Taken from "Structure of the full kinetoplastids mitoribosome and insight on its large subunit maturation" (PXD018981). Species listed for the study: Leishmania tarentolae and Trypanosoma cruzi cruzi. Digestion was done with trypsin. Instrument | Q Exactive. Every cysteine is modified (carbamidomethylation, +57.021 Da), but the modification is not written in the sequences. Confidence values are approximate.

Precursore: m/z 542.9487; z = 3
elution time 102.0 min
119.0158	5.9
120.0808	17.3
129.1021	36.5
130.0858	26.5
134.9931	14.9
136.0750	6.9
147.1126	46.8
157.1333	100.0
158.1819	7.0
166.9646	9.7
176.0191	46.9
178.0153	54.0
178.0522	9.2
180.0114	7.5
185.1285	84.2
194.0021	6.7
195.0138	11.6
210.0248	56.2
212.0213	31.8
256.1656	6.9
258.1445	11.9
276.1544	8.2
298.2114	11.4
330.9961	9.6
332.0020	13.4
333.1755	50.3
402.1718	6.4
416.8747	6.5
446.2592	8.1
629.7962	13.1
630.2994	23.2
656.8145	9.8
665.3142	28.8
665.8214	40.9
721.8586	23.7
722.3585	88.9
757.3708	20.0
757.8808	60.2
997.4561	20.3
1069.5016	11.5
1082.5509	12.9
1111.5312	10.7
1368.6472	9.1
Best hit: IALAFDRYCAIGEK [confident]
Chemical formula: C73H115N19O21S
Cleavages seen: 8 of 13
Matched peaks: 120.0808 is imm F, 129.1021 is y1-18, 130.0858 is y1-17, 136.0750 is imm Y, 147.1126 is y1, 157.1333 is a2, 185.1285 is b2, 256.1656 is internal ALA, 258.1445 is y2-18, 276.1544 is y2, 298.2114 is b3, 333.1755 is y3, 446.2592 is y4, 629.7962 is y10^2, 665.3142 is y11^2, 665.8214 is y11^2 isotope, 721.8586 is y12^2, 757.3708 is y13^2